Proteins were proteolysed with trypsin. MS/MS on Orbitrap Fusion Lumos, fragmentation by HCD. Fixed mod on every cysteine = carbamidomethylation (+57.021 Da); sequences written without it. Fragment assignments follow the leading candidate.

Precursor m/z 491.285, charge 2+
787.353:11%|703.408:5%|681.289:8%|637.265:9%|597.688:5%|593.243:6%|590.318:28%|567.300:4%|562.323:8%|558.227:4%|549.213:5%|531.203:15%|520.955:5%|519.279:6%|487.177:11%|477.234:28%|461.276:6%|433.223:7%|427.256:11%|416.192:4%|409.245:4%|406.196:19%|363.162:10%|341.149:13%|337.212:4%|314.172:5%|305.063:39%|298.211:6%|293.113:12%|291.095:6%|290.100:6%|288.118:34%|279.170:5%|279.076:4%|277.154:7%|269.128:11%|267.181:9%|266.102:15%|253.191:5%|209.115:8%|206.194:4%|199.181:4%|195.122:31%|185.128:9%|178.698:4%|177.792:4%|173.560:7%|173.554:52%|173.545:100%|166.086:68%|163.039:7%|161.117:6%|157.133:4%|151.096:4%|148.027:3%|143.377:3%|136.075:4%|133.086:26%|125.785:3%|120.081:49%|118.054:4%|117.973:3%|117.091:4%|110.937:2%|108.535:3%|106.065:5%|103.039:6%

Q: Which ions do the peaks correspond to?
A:
  166.086 y1
  279.170 y2
  185.128 b2
  298.211 b3
  461.276 b4
  590.318 b5
  703.408 b6
  157.133 a2
  562.323 a5
  406.196 int. IYE
  477.234 int. AIYE
  519.279 int. IYEL
  120.081 immonium F
  136.075 immonium Y

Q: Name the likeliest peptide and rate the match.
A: IAIYELLF - 99%

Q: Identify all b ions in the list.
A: b2, b3, b4, b5 and b6.